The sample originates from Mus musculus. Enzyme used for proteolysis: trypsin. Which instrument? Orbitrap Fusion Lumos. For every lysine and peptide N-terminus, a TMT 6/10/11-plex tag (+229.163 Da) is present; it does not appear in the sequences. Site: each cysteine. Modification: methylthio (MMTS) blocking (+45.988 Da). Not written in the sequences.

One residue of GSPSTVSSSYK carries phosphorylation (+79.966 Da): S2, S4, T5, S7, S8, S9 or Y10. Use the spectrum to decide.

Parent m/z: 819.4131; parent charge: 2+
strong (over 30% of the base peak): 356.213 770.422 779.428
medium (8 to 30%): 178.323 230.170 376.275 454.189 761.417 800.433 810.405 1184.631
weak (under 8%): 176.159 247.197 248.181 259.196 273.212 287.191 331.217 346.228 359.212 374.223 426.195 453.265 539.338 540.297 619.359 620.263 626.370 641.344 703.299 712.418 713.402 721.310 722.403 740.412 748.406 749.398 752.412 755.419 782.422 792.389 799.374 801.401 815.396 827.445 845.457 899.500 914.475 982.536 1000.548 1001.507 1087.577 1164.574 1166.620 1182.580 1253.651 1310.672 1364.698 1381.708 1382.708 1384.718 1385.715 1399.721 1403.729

A modification at S2 accounts for b2 at 454.189, y8 at 1087.577 and y9 at 1184.631, whereas one at S4 does not. A fit to b2 at 454.189, y7 at 1000.548 and y9 at 1184.631 is obtained with S2 and not with T5. Localization to S2 is in line with b2 at 454.189, y5 at 800.433 and y9 at 1184.631; localization to S7 is not. The position is S2, as in GS(+79.97)PSTVSSSYK.

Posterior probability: 99%
Fragment matches: [(230.17, "tag ion"), (259.20, "a1"), (287.19, "b1"), (356.21, "b2-H3PO4"), (376.28, "y1"), (426.20, "a2"), (453.27, "b3-H3PO4"), (454.19, "b2"), (539.34, "y2"), (540.30, "b4-H3PO4"), (620.26, "b4-H2O"), (626.37, "y3"), (641.34, "b5-H3PO4"), (713.40, "y4"), (721.31, "b5-H2O"), (740.41, "b6-H3PO4"), (770.42, "p-H3PO4^2+"), (782.42, "y5-H2O"), (800.43, "y5"), (810.41, "p-H2O^2+"), (827.45, "b7-H3PO4"), (899.50, "y6"), (914.48, "b8-H3PO4"), (982.54, "y7-H2O"), (1000.55, "y7"), (1001.51, "b9-H3PO4"), (1087.58, "y8"), (1164.57, "b10-H3PO4"), (1166.62, "y9-H2O"), (1184.63, "y9"), (1253.65, "y10-H3PO4")]